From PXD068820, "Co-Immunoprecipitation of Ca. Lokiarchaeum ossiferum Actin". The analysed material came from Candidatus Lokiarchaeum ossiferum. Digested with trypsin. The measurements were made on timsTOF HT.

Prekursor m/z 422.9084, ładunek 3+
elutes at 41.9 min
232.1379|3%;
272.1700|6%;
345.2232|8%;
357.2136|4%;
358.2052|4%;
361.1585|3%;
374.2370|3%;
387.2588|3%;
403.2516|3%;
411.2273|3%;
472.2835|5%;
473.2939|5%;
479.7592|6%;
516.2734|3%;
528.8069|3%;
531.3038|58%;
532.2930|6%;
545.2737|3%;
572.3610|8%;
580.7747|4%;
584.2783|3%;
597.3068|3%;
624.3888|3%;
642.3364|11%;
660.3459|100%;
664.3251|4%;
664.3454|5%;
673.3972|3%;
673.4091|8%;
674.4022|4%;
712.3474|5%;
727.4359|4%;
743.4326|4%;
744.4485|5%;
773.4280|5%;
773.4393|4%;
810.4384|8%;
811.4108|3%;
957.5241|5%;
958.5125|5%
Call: IVPFDALHQVK 90%
Molecular formula: C60H95N15O15 | Precursor error: -7.8 ppm | Matched intensity: 7% | Cleavages seen: 4 of 10 | From protein: DUF11 domain-containing protein (NEF87_004105, A0ABY6HWE5) | Order taken from the database: I1-P3, D5-A6, L7-H8, Q9-K11
Assigned peaks: 374.2370: y3; 624.3888: y5; 810.4384: y7; 957.5241: y8; 357.2136: y3-NH3